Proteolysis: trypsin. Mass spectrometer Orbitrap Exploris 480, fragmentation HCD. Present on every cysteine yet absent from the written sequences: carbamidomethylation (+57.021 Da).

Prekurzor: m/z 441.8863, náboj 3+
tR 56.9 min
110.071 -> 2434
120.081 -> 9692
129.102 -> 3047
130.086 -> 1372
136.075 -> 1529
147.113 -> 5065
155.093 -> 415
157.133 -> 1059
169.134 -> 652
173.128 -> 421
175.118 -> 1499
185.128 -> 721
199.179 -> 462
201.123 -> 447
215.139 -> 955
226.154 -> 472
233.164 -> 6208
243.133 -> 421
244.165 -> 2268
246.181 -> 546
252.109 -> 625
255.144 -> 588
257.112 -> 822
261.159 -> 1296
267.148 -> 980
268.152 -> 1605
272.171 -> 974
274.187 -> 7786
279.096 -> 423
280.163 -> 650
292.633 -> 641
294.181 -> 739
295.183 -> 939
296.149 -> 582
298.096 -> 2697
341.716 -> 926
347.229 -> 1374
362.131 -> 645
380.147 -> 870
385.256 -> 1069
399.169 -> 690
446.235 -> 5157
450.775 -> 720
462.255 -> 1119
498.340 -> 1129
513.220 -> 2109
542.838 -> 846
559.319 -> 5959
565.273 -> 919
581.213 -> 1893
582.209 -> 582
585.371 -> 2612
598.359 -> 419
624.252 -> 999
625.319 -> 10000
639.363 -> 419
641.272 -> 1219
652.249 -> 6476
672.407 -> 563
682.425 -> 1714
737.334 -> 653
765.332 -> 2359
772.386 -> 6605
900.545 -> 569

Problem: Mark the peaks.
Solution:
y1	175.12
y2	274.19
y4	446.24
y5	559.32
y5^2	280.16
y6	672.41
b2	298.10
b5	581.21
b6	652.25
b7	765.33
a6	624.25
a7	737.33
immonium H	110.07

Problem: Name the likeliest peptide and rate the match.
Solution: HCPADAILGDVR, high, 99%
Apparently also in the isolation window: HNFNAGPSILPR/3 at m/z 441.57, with b2 252.11, y2 272.17, y3 385.26, y4 498.34, b4 513.22, y5 585.37, y6 682.43